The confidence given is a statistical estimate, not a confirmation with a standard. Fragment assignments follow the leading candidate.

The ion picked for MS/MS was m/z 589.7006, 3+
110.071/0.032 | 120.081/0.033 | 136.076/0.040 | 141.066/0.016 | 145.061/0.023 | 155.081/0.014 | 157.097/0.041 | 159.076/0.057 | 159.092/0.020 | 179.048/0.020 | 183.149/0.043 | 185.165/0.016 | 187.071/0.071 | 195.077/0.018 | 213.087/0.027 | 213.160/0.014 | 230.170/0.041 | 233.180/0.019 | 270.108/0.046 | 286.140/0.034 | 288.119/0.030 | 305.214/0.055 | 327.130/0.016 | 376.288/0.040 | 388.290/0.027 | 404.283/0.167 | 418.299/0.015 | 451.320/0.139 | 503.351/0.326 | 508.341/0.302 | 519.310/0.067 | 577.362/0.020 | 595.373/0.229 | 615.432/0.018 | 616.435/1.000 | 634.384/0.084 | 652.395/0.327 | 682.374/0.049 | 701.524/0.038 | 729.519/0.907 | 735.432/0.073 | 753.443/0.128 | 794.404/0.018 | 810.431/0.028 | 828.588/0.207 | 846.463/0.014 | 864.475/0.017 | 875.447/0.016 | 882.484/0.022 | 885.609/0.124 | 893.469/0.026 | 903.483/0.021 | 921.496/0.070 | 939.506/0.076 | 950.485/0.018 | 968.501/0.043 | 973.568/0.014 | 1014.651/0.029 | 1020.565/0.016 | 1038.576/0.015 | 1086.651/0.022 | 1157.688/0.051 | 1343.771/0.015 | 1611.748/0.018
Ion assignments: 141.066 -> int TG-18; 145.061 -> int GS; 157.097 -> int VG; 159.076 -> int TG; 185.165 -> int VL-28; 187.071 -> int GE; 213.160 -> int VL; 270.108 -> int GET-18; 286.140 -> int VGE; 288.119 -> int GET; 305.214 -> intact tag; 376.288 -> a1; 404.283 -> b1; 451.320 -> y1; 503.351 -> b2; 508.341 -> y2; 577.362 -> y3-18; 595.373 -> y3; 616.435 -> b3; 634.384 -> y4-18; 652.395 -> y4; 701.524 -> a4; 729.519 -> b4; 735.432 -> y5-18; 753.443 -> y5; 828.588 -> b5; 864.475 -> y6-18; 882.484 -> y6; 885.609 -> b6; 921.496 -> y7-18; 939.506 -> y7; 1014.651 -> b7; 1020.565 -> y8-18; 1038.576 -> y8
Candidate sequences: {"(tmtpro)-VVLIVGETGSGK(tmtpro)": "99%"}
Molecular formula: C67[13C]14H141N15[15N]4O23; Monoisotopic mass: 1766.0799 Da; Precursor mass error: +0.1 ppm; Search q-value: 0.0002; Protein: 3'-5' RNA helicase YTHDC2 (Ythdc2, A0A8I5ZKH1); Taxon: Rattus norvegicus; Observed mass: 1766.080 Da; Order not shown by the fragments: none

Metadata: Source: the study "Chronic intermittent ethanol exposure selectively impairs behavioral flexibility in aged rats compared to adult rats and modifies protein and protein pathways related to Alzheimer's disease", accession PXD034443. The material is from Rattus norvegicus. The sample: material: hippocampus; time: young adult (8 weeks old at start); tmt mix: ethanol gavage and water gavage rats; fraction: 14. Proteins were proteolysed with trypsin. Spectra from Q Exactive HF.